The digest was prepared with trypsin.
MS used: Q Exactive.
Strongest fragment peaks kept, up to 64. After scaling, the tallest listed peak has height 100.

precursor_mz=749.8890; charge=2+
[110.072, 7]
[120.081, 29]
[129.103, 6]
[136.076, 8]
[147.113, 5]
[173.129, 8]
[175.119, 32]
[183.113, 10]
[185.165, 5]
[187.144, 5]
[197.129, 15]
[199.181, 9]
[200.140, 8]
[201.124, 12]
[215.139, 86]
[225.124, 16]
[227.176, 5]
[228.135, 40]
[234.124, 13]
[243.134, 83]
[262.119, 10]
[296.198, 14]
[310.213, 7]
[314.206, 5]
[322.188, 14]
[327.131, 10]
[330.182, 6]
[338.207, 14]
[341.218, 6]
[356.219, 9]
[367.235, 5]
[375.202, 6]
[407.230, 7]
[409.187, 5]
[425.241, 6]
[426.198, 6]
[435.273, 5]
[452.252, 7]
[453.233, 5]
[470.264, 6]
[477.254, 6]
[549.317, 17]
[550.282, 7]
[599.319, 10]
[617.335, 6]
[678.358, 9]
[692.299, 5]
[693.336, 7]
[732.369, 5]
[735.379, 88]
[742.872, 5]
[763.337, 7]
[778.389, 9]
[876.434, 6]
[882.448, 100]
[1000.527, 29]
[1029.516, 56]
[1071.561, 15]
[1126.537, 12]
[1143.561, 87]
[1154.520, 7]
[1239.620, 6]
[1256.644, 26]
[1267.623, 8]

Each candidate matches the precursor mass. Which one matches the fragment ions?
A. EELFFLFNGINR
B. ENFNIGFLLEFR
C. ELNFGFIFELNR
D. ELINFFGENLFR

ELINFFGENLFR, option D. Matching b and y ions: 1 for A, 2 for B, 4 for C and 14 for D.

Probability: 0.99
Assigned peaks: 882.448: y7, 735.379: y6, 1143.561: y9, 215.139: a2, 243.134: b2, 1029.516: y8, 228.135: internal IN, 175.119: y1, 120.081: immonium F, 1256.644: y10, 549.317: y4, 225.124: b2-H2O, 338.207: b3-H2O, 322.188: y2, 234.124: internal NF-CO, 1126.537: y9-NH3, 599.319: b5-H2O, 262.119: internal NF, 356.219: b3, 678.358: y5, 199.181: internal LI-CO, 200.140: internal IN-CO, 452.252: b4-H2O, 341.218: internal LIN, 1239.620: y10-NH3, 375.202: internal INF, 470.264: b4, 617.335: b5, 435.273: y3, 409.187: internal NFF, 453.233: b4-NH3, 227.176: internal LI